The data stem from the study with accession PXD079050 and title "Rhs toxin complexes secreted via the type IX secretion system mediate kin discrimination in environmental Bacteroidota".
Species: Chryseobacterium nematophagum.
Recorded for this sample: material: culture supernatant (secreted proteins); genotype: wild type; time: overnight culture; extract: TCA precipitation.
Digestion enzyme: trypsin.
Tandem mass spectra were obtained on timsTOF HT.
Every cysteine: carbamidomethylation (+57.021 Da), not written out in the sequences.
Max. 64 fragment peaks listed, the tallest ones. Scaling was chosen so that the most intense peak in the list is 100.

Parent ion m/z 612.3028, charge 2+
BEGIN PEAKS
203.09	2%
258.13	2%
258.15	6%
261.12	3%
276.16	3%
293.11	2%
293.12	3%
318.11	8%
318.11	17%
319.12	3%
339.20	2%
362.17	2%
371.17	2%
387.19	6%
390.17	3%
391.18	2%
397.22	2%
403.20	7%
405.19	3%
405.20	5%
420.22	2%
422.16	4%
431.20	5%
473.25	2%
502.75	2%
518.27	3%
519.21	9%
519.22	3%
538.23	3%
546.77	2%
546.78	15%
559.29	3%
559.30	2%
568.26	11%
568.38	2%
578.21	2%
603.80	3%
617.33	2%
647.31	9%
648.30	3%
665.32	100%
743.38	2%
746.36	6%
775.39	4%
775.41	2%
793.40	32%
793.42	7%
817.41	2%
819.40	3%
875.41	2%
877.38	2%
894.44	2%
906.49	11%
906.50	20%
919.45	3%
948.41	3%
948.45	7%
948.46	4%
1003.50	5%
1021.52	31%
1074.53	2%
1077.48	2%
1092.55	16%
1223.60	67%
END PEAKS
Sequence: MADLKPYEEK
Match confidence: 99%
PTMs: none | Formula: C54H86N12O18S | Explained intensity: 81% | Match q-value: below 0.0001 | Neutral mass: 1222.591 Da | Residues whose order the peaks leave open: none
Assignments:
  203.09 b2
  258.15 y2-18
  276.16 y2
  293.12 YE internal
  318.11 b3
  387.19 y3-18
  390.17 PYE internal
  397.22 y6(2+)
  403.20 a4
  405.20 y3
  422.16 YEE internal
  431.20 b4
  502.75 y8-17(2+)
  519.21 PYEE internal
  546.78 y9(2+)
  559.29 b5
  568.26 y4
  603.80 precursor-17(2+)
  647.31 y5-18
  648.30 y5-17
  665.32 y5
  775.39 y6-18
  793.40 y6
  819.40 b7
  906.50 y7
  948.45 b8
  1003.50 y8-18
  1021.52 y8
  1074.53 y9-18
  1077.48 b9
  1092.55 y9
  1223.60 precursor